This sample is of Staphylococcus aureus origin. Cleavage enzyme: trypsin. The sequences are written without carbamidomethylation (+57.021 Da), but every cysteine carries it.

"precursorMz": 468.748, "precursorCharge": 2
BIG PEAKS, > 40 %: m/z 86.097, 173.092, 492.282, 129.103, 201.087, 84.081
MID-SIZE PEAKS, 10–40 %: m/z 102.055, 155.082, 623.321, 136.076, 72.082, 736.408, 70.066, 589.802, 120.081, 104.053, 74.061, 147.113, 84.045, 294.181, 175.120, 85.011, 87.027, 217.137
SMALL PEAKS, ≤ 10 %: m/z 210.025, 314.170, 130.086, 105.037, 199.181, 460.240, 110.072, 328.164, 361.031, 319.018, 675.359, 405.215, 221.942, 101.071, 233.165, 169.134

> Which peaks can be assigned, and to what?
86.097 imm. L/I, 173.092 a2, 492.282 y4, 129.103 y1-H2O, 201.087 b2, 84.081 imm. K-NH3, 102.055 imm. E, 623.321 y5, 736.408 y6, 70.066 imm. P, 120.081 imm. F, 104.053 imm. M, 74.061 imm. T, 147.113 y1, 84.045 imm. E-H2O, 294.181 y2, 314.170 b3, 130.086 y1-NH3

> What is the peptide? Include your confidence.
* AEIMPTFK	near certain

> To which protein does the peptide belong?
HAD family hydrolase (LB359_06770, A0AAW4Y783), residues 108 to 115; the same sequence is also encoded elsewhere (other genes: 8).

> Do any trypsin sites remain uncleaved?
Zero missed sites.